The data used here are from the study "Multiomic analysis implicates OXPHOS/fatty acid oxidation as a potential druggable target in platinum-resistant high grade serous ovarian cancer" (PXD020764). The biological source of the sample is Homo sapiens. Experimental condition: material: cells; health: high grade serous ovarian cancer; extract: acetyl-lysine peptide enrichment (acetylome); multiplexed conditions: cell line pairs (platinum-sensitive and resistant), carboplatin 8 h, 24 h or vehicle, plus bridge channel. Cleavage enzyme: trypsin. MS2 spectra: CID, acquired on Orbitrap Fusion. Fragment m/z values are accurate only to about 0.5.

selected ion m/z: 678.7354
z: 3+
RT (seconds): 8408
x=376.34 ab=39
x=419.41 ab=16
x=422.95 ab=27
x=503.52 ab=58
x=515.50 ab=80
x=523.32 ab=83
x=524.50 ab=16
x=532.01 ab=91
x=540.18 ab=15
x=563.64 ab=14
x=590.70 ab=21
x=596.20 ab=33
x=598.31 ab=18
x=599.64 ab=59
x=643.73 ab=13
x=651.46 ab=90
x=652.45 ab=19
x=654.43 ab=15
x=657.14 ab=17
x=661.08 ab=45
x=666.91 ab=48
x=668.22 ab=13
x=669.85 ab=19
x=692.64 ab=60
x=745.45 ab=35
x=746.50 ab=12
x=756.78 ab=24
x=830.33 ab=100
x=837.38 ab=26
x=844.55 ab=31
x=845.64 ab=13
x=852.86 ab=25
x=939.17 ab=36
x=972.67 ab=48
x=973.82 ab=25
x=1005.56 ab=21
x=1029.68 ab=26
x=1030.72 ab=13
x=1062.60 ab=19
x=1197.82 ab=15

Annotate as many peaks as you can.
y1 +K[TMT6plex] (376.34), y2 +F (523.32), y3 +Q (651.46), y4 +W (837.38), y4++ (419.41), y6 +PA (1005.56), y6++ (503.52), y7 +G (1062.60), y7++ (532.01), y8++ +Q (596.20), b4 (598.31), b5 +F (745.45), b6 +V (844.55), b6++ (422.95), b7 +Q (972.67), b8 +G (1029.68), b8++ (515.50), b10 +PA (1197.82), b10++ (599.64), b11++ +W (692.64), b12++ +Q (756.78), b13++ +F (830.33), y2 13C (524.50), y3 13C (652.45), b5 13C (746.50), b6 13C (845.64), b7 13C (973.82), b8 13C (1030.72)

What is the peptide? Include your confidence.
[TMT6plex]-VVAVFVQGPAWQFK[TMT6plex] (99%)

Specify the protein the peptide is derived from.
Parafibromin (CDC73, Q6P1J9), residues 442 to 455.